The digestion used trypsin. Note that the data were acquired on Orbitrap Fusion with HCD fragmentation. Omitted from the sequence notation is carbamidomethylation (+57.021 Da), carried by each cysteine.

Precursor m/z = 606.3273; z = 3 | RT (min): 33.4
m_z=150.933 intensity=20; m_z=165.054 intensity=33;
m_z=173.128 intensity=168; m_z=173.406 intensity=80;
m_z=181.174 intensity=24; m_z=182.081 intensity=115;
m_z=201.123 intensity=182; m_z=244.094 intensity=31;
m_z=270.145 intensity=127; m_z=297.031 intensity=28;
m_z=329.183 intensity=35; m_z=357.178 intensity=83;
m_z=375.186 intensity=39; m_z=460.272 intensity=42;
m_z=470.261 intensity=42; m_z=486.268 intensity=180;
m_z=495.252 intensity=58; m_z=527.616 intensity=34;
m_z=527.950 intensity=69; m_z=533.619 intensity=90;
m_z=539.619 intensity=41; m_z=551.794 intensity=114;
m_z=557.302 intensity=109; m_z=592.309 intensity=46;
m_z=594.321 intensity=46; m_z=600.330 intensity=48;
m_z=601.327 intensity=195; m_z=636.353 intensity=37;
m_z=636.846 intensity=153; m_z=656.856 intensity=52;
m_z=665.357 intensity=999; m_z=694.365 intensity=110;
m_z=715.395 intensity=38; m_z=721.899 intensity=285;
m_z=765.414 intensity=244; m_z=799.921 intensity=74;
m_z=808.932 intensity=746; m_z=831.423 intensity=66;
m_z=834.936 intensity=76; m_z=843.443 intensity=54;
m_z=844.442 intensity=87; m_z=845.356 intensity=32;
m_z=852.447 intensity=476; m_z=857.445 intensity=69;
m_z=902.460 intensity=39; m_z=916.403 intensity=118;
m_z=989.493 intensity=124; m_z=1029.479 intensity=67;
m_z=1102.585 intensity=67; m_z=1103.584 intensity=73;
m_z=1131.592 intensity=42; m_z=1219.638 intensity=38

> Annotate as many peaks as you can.
- 486.268: y5
- 557.302: y6
- 694.365: y7
- 831.423: y8
- 902.460: y9
- 989.493: y10
- 495.252: y10 2+
- 1102.585: y11
- 551.794: y11 2+
- 601.327: y12 2+
- 636.846: y13 2+
- 665.357: y14 2+
- 721.899: y15 2+
- 765.414: y16 2+
- 808.932: y17 2+
- 539.619: y17 3+
- 852.447: y18 2+
- 201.123: b2
- 375.186: b4
- 715.395: b8
- 799.921: y17-H2O 2+
- 843.443: y18-H2O 2+
- 270.145: b3-H2O
- 357.178: b4-H2O
- 470.261: b5-H2O
- 173.128: a2
- 600.330: parent-H2O 3+
- 329.183: int. SLGA
- 1103.584: y11 isotope

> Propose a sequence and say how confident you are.
LSSSLGAVLSAHHAPGNAK
Probability: 0.99
Also possible: -